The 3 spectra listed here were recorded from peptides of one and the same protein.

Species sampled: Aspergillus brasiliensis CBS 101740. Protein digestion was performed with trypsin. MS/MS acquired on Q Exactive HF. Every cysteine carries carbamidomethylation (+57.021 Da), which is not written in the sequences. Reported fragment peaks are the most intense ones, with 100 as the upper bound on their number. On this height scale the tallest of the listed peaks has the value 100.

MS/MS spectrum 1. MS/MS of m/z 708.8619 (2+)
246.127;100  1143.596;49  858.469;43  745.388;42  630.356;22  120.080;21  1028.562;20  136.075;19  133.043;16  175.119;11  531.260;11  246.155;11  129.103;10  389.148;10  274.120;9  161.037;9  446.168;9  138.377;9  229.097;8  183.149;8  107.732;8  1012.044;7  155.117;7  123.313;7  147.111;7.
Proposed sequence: CIDGLIDAALEAR
Probability: 99%
Also possible: none close
Fragment matches: 133.043 (a1) | 175.119 (y1) | 246.127 (a2) | 246.155 (y2) | 274.120 (b2) | 389.148 (b3) | 446.168 (b4) | 630.356 (y6) | 745.388 (y7) | 858.469 (y8) | 1028.562 (y10) | 1143.596 (y11)

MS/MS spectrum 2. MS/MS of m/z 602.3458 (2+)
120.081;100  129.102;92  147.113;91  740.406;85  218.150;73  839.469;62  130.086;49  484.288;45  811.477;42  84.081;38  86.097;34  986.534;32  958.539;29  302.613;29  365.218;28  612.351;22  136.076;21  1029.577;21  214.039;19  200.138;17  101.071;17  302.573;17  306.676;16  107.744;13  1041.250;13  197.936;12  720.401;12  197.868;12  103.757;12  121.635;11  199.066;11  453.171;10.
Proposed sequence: RLVDGAQVFAK
Probability: 99%
Also possible: none close
Fragment matches: 84.081 (imm. K-NH3) | 86.097 (imm. L/I) | 101.071 (imm. Q) | 120.081 (imm. F) | 129.102 (y1-H2O) | 130.086 (y1-NH3) | 147.113 (y1) | 200.138 (y2-H2O) | 218.150 (y2) | 306.676 (b6++) | 365.218 (y3) | 484.288 (b4) | 612.351 (b6) | 720.401 (y7) | 740.406 (b7) | 811.477 (a8) | 839.469 (b8) | 958.539 (a9) | 986.534 (b9) | 1029.577 (y10-H2O)

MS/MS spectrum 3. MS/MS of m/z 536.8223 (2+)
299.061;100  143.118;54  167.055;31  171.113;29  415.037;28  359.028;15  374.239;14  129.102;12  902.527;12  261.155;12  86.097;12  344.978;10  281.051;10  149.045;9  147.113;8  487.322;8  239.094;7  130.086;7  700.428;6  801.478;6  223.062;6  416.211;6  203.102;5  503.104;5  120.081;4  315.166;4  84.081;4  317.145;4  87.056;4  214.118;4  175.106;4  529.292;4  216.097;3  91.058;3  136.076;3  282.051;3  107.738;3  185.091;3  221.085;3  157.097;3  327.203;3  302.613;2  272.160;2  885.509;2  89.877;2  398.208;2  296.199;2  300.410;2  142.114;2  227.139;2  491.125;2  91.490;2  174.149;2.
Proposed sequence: AVTTNVILNK
Probability: 99%
Also possible: none close
Fragment matches: 84.081 (imm. K-NH3) | 86.097 (imm. L/I) | 87.056 (imm. N) | 129.102 (y1-H2O) | 130.086 (y1-NH3) | 143.118 (a2) | 147.113 (y1) | 171.113 (b2) | 261.155 (y2) | 272.160 (b3) | 315.166 (internal TNV) | 317.145 (internal TTN) | 327.203 (internal NVI) | 374.239 (y3) | 416.211 (internal VTTN) | 487.322 (y4) | 700.428 (y6) | 801.478 (y7) | 885.509 (y8-NH3) | 902.527 (y8)

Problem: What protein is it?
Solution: Amine oxidase domain-containing protein (ASPBRDRAFT_38309, A0A1L9UWC2).

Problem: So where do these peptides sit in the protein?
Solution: CIDGLIDAALEAR (143-155), AVTTNVILNK (212-221), RLVDGAQVFAK (518-528).

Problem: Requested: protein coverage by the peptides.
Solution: The coverage comes to 34 of 532 residues, or 6%.